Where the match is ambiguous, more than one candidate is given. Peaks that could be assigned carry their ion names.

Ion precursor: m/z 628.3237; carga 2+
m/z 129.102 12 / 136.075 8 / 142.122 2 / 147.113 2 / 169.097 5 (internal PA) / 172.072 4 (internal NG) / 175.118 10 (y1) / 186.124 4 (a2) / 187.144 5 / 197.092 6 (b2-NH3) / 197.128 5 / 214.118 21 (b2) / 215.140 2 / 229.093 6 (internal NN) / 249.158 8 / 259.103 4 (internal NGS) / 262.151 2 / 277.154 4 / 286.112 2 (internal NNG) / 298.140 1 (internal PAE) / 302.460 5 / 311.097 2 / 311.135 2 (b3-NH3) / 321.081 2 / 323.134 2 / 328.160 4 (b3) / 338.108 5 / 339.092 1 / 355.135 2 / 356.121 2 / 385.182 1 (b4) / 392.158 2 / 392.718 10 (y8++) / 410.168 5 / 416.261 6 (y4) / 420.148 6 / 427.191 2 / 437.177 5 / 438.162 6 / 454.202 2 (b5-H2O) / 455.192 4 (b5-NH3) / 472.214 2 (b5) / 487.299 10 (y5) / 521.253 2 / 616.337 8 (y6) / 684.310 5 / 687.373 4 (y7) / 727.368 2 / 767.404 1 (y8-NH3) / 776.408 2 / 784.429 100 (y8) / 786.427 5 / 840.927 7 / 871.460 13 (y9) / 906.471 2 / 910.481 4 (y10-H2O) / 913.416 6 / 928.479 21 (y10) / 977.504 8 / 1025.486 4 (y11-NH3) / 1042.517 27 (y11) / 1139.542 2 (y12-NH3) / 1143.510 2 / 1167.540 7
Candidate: VNNGSPAEAAGLR
Probability correct: 0.99
Other possibilities: none close
Mods: none; Calculated monoisotopic mass: 1254.6317 Da; Precursor mass error: +0.9 ppm; Bond coverage: 9 of 12; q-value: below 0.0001

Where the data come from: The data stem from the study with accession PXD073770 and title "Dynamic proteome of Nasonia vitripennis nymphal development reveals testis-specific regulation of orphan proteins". Source species: Nasonia vitripennis. Protein digestion was performed with trypsin. Instrument = Q Exactive HF.